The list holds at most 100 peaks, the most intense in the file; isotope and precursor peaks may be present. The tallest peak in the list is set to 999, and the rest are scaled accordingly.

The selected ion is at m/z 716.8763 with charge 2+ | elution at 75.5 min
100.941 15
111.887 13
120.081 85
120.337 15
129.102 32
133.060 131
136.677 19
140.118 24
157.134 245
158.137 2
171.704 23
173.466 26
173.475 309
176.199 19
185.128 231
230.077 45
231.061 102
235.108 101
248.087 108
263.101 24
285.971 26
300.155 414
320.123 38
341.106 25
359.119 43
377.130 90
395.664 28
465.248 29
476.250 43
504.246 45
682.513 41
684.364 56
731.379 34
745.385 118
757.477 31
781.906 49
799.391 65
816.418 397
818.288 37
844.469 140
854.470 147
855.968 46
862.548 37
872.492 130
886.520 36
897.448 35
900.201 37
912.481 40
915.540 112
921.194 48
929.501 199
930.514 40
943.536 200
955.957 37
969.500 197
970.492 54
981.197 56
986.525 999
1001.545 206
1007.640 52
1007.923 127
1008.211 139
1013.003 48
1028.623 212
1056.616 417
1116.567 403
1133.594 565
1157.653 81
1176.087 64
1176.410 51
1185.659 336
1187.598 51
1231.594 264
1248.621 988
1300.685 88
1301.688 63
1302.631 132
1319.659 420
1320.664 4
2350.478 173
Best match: IADFGLARVIEDN [99%]
Monoisotopic mass: 1431.7358 Da
Mass error: +1.6 ppm
Bond coverage: 12 of 12
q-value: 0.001
Fragment ions: y1 = 133.060, y2 = 248.087, y3 = 377.130, y6 = 745.385, y7 = 816.418, y8 = 929.501, y9 = 986.525, y10 = 1133.594, y11 = 1248.621, y12 = 1319.659, b2 = 185.128, b3 = 300.155, b5 = 504.246, b8 = 844.469, b9 = 943.536, b10 = 1056.616, b11 = 1185.659, b12 = 1300.685, y2-H2O = 230.077, y2-NH3 = 231.061, y3-H2O = 359.119, y7-NH3 = 799.391, y8-NH3 = 912.481, y9-NH3 = 969.500, y10-NH3 = 1116.567, y11-NH3 = 1231.594, y12-NH3 = 1302.631, a2 = 157.134, a5 = 476.250, a9 = 915.540, a10 = 1028.623, int DF-CO = 235.108, int DF = 263.101, int DFG = 320.123, imm(F) = 120.081, a2 isotope = 158.137, b12 isotope = 1301.688, y12 isotope = 1320.664

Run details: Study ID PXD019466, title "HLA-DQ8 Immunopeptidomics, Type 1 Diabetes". The sample derives from Homo sapiens. Peptides presented by HLA-DQ8 were immunopurified from one EBV-transformed B lymphoblastoid cell line to identify linear, spliced and modified peptides. The design is a single sample split into HPLC fractions, with no comparison between conditions. Cells lysed, HLA-DQ purified with anti-DQ antibody (SPV-L3), peptides eluted with acetic acid, RP-HPLC fractionated, concatenated fractions analysed by nanoLC on Orbitrap Fusion, data-dependent acquisition. Conditions of this sample: material: B lymphoblastoid cells (EBV-transformed), HLA-DQ8 immunopurified peptides; extract: anti-HLA-DQ immunoaffinity, acid elution. The peptides were measured without protease digestion. MS/MS acquired on Orbitrap Fusion.